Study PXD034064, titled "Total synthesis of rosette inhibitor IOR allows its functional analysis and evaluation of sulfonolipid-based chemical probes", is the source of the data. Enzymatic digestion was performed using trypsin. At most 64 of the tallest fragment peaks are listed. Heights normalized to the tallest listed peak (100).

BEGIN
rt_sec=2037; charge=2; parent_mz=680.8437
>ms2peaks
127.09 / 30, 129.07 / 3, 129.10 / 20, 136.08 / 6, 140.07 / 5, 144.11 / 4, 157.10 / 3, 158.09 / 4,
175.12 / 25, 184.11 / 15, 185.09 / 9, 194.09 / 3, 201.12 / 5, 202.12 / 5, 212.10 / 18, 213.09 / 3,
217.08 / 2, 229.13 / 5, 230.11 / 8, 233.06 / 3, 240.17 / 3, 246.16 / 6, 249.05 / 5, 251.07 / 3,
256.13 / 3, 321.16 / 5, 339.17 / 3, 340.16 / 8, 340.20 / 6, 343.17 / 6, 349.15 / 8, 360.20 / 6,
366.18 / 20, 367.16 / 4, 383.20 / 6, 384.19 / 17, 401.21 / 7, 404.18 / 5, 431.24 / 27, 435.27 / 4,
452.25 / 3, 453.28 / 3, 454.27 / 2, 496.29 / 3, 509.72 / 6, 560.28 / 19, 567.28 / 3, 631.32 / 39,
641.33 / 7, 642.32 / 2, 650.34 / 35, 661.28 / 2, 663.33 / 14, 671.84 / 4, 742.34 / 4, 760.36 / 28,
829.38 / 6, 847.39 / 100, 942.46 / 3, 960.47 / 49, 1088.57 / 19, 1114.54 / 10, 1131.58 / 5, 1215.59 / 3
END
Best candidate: QTK(carb)LSEAEANAR
Estimated confidence: 0.90
Modified residues: carbamylation on K3 | Organism: Salpingoeca rosetta | Stretches of unproven order: Q1-T2
Marked peaks: y8+ (847.39), y9+ (960.47), y6+ (631.32), y7+ (760.36), y4+ (431.24), y1+ (175.12), y5+ (560.28), b2-H2O+ (212.10), b3-NH3+ (384.19), y10-NH3+ (1114.54), b2+ (230.11), b3+ (401.21), y8-H2O+ (829.38), b3-H2O+ (383.20), y2+ (246.16), y3+ (360.20), y3-NH3+ (343.17), a2+ (202.12), y2-NH3+ (229.13), y10+ (1131.58), int(LS) (201.12), precursor-H2O++ (671.84), y7-H2O+ (742.34), y1-NH3+ (158.09), b2-NH3+ (213.09), y11-NH3+ (1215.59), y9-H2O+ (942.46), b4-H2O+ (496.29), int(SE) (217.08)